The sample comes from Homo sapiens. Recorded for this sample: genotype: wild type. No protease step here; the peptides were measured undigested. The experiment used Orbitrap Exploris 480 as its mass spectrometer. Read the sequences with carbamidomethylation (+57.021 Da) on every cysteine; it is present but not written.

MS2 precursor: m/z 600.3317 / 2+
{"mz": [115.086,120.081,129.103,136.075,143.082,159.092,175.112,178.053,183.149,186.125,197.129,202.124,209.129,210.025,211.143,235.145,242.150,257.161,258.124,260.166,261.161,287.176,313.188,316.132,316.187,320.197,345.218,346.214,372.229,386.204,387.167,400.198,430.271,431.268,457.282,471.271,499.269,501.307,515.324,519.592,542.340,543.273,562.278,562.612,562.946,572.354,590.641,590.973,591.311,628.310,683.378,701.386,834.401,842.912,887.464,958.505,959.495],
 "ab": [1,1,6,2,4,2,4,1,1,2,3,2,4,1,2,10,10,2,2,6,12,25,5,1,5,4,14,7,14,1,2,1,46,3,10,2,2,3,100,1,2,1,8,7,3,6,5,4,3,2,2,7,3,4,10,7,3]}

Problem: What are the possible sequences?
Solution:
1. AAVAWEAGKPLS (prob. 0.90)

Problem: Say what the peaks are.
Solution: a2 115.086 | b2 143.082 | imm W 159.092 | b3 242.150 | b4 313.188 | y3 316.187 | a5 471.271 | b5 499.269 | y5 501.307 | b6 628.310 | y7-H2O 683.378 | y7 701.386 | y8 887.464 | y9 958.505

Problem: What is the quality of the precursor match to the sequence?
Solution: By calculation the m/z is 600.3246, which means an error of +11.8 ppm.